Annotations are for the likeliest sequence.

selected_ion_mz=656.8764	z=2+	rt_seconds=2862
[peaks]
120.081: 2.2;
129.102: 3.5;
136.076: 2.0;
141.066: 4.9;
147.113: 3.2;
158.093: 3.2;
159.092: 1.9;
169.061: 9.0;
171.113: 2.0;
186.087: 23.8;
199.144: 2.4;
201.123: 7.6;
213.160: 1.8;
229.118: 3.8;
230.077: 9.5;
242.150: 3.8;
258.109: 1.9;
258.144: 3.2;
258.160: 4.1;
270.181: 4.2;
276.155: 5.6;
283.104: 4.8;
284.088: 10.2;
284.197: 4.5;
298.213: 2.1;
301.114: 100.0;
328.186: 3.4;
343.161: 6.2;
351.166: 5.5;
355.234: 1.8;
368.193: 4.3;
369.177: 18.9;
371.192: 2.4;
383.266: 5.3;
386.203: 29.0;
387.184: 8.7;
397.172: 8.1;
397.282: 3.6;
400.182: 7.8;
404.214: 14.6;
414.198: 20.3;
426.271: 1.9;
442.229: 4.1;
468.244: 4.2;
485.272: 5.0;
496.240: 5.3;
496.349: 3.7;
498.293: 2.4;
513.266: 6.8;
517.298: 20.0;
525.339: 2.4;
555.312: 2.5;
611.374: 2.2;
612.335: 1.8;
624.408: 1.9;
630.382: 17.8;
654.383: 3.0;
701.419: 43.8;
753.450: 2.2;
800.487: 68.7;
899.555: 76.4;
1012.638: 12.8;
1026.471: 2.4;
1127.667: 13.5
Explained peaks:
147.11: y1
276.16: y2
404.21: y3
517.30: y4
630.38: y5
701.42: y6
800.49: y7
899.56: y8
1012.64: y9
1127.67: y10
186.09: b2
301.11: b3
414.20: b4
513.27: b5
612.34: b6
129.10: y1-H2O
258.14: y2-H2O
386.20: y3-H2O
387.18: y3-NH3
169.06: b2-NH3
283.10: b3-H2O
284.09: b3-NH3
397.17: b4-NH3
496.24: b5-NH3
158.09: a2
485.27: a5
171.11: internal VA
199.14: internal VV
201.12: internal DI-CO
213.16: internal IV
229.12: internal DI
230.08: internal ND
242.15: internal LQ
258.11: internal QE
270.18: internal VVA
284.20: internal VAL
298.21: internal ALL
328.19: internal DIV
343.16: internal NDI
355.23: internal LLQ
371.19: internal LQE
383.27: internal IVVA
397.28: internal VALL
426.27: internal ALLQ
442.23: internal NDIV
Putative IDs: {"ANDIVVALLQEK": "99%"}
Modified residues: none
Elemental formula: C58H101N15O19
Monoisotopic mass: 1311.7398 Da
Error: -1.2 ppm
Explained intensity: 88%
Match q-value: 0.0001
Precursor neutral mass: 1311.738 Da
Stretches of unproven order: A1-N2

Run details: Proteolysis: trypsin. Run on Orbitrap Exploris 480, fragmented with HCD.